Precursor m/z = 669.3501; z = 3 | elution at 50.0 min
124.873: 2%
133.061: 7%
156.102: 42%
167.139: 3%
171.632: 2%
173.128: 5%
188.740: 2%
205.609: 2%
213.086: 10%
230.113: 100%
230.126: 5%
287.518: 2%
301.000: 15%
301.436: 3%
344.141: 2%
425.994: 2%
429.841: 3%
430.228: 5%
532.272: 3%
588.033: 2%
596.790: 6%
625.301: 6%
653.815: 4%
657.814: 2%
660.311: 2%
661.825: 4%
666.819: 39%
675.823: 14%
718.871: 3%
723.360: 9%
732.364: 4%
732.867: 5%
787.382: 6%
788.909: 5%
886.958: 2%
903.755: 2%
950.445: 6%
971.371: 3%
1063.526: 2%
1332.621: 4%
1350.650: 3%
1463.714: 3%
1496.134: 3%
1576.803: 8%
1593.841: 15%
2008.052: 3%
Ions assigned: 133.061 -> y1; 213.086 -> y2-NH3; 230.113 -> y2; 430.228 -> y3; 532.272 -> b9²⁺; 596.790 -> b10²⁺; 625.301 -> b11²⁺; 666.819 -> b12-H2O²⁺; 675.823 -> b12²⁺; 723.360 -> b13-H2O²⁺; 732.364 -> b13²⁺; 732.867 -> b13²⁺+i; 787.382 -> b7; 788.909 -> b14²⁺; 950.445 -> b8; 1063.526 -> b9; 1332.621 -> b12-H2O; 1350.650 -> b12; 1463.714 -> b13; 1576.803 -> b14
Call: ALNDHHVYLEGTLLK[Lactyl]PN, 90%
Modifications: lactylation on K15; Elemental formula: C90H140N24O28; Mass error: +0.8 ppm; Matched intensity: 64%; Bond coverage: 10 of 16; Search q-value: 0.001; From protein: Fructose-bisphosphate aldolase (LOC113208513, A0A6J1SS56); Residues: 216-232; Termini: one end was not made by the enzyme; Order not shown by the fragments: A1-V7

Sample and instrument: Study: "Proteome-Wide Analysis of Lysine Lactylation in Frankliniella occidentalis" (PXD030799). Sample species: Frankliniella sp. BIOUG14947-G11. Sample details: material: whole insect; extract: anti-lactyllysine immunoaffinity enrichment. Protein cleavage by trypsin. Instrument: Q Exactive HF (fragmentation by HCD).